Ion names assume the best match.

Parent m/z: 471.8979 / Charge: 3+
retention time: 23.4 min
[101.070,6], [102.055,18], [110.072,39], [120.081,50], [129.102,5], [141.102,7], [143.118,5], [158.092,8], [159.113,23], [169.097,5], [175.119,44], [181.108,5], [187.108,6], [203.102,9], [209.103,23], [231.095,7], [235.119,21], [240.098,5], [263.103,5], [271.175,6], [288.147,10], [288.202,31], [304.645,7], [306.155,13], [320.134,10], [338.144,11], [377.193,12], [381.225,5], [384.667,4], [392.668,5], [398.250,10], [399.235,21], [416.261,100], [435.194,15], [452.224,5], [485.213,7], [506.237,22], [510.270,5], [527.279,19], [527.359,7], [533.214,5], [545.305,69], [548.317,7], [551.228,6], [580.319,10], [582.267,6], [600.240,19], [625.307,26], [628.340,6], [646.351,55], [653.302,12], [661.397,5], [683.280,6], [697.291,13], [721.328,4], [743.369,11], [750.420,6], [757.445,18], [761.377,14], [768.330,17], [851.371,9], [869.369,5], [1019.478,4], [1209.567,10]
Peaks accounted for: 175.119 = y1, 288.202 = y2, 416.261 = y3, 545.305 = y4, 646.351 = y5, 761.377 = y6, 169.097 = b2, 306.155 = b3, 377.193 = b4, 506.237 = b5, 653.302 = b6, 768.330 = b7, 384.667 = b7^2, 435.194 = b8^2, 158.092 = y1-NH3, 271.175 = y2-NH3, 398.250 = y3-H2O, 399.235 = y3-NH3, 628.340 = y5-H2O, 743.369 = y6-H2O, 1019.478 = y8-H2O, 288.147 = b3-H2O, 851.371 = b8-H2O, 141.102 = a2, 625.307 = a6, 181.108 = HA-CO internal, 209.103 = HA internal, 235.119 = PH internal, 263.103 = FD internal, 320.134 = HAE-H2O internal, 338.144 = HAE internal, 485.213 = HAEF internal, 582.267 = PHAEF internal, 697.291 = PHAEFD internal, 101.070 = immonium Q, 102.055 = immonium E, 110.072 = immonium H, 120.081 = immonium F
Possible sequences: {"APHAEFDTEQIR": "very high"}
PTMs: none; Molecular formula: C61H92N18O21; Calculated monoisotopic mass: 1412.6684 Da; Matched intensity: 78%; Backbone bonds with an ion: 10 of 11; Protein: Uncharacterized protein (SMACR_04617, A0A8S9A4F5); Residues: 2-13; Stretches of unproven order: A1-P2

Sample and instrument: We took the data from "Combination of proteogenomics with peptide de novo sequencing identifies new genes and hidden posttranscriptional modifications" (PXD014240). Species of origin: Sordaria macrospora. The sample: strain: R19027 (wild type); genotype: wild type; genome: PRJNA391581; material: mycelium; time: 7 days; medium: BMM liquid medium; method: trypsin digestion, pH 8. Protease used: trypsin.